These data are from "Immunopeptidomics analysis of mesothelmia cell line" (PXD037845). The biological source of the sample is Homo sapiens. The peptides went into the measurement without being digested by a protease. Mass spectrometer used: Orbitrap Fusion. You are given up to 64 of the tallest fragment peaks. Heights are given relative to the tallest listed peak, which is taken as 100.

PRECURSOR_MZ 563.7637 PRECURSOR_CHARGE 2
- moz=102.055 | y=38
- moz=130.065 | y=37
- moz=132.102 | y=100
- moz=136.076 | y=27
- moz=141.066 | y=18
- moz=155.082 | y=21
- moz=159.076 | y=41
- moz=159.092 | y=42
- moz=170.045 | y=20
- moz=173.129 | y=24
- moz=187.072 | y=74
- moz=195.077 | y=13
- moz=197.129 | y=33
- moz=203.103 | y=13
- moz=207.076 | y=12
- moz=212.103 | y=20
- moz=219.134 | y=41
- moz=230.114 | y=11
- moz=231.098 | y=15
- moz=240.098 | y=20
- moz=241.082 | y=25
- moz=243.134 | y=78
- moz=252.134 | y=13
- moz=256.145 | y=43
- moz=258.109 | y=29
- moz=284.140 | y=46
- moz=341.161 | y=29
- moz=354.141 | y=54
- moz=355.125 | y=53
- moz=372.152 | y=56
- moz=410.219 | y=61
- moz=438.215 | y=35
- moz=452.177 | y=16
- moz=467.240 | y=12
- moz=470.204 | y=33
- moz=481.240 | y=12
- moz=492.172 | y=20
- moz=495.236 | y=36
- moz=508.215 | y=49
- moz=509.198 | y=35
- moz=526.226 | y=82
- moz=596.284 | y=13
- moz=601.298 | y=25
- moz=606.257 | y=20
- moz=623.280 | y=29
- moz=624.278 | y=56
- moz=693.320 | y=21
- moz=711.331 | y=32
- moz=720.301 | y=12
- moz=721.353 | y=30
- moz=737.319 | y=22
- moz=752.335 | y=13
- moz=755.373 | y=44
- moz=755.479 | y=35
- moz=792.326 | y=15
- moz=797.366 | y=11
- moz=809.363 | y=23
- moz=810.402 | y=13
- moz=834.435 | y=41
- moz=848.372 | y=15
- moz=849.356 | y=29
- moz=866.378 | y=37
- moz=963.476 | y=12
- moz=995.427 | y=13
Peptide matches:
  QENPGPWGEL, firm, 99%
PTMs: none
Chemical formula: C50H71N13O17
Explained intensity: 69%
Cleavages seen: 7 of 9
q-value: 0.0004
Species: Homo sapiens
Measured neutral mass: 1125.513 Da
Residues whose order the peaks leave open: Q1-E2, P4-G5
Fragment matches:
* 132.102 = y1+
* 601.298 = y5+
* 755.373 = y7+
* 258.109 = b2+
* 372.152 = b3+
* 526.226 = b5+
* 623.280 = b6+
* 809.363 = b7+
* 866.378 = b8+
* 995.427 = b9+
* 243.134 = y2-H2O+
* 240.098 = b2-H2O+
* 241.082 = b2-NH3+
* 354.141 = b3-H2O+
* 355.125 = b3-NH3+
* 452.177 = b4-NH3+
* 508.215 = b5-H2O+
* 509.198 = b5-NH3+
* 606.257 = b6-NH3+
* 792.326 = b7-NH3+
* 848.372 = b8-H2O+
* 849.356 = b8-NH3+
* 230.114 = a2+
* 155.082 = PG internal
* 159.076 = GE-CO internal
* 187.072 = GE internal
* 212.103 = NP internal
* 252.134 = PGP internal
* 256.145 = PW-CO internal
* 284.140 = PW internal
* 341.161 = GPW internal
* 438.215 = PGPW internal
* 470.204 = PWGE internal
* 495.236 = PGPWG internal
* 624.278 = PGPWGE internal
* 102.055 = imm(E)
* 159.092 = imm(W)